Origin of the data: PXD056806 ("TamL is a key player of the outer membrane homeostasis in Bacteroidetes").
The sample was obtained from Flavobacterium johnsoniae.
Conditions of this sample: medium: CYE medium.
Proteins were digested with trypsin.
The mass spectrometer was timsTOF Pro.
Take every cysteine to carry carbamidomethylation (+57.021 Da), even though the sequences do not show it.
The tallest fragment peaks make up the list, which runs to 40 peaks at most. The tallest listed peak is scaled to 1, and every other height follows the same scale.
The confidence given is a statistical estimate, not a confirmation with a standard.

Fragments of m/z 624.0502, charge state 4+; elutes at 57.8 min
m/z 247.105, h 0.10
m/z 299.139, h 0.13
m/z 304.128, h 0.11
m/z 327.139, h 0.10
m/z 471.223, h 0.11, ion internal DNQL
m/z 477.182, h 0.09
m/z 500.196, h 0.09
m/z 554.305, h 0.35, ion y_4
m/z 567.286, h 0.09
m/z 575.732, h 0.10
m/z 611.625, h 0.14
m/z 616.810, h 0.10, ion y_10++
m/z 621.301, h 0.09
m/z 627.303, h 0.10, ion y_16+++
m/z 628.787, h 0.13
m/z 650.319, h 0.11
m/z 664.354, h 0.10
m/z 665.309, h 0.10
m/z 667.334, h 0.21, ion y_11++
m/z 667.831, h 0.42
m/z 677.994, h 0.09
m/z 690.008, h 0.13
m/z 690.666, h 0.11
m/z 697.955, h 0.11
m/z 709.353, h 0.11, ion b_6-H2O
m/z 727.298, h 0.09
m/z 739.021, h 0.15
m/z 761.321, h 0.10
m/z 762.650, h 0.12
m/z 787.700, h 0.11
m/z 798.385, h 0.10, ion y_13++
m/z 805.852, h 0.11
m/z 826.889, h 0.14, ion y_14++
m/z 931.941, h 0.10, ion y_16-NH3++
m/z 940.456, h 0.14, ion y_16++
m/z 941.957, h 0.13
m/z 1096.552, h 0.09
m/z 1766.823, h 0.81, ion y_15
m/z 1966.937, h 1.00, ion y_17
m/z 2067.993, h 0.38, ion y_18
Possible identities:
1) VYYTSLNGFDTHDNQLAIHER - 90%
Modified residues: none
Calculated mass: 2492.1721 Da
Share of listed intensity explained: 53%
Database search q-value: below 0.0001
Protein match: Twin-arginine translocation pathway signal sequence domain protein (Fjoh_0518, A5FML7)
Position in protein: 253-273
Measured neutral mass: 2492.172 Da
Residues whose order the peaks leave open: V1-Y3, F9-D10, H12-A17, I18-R21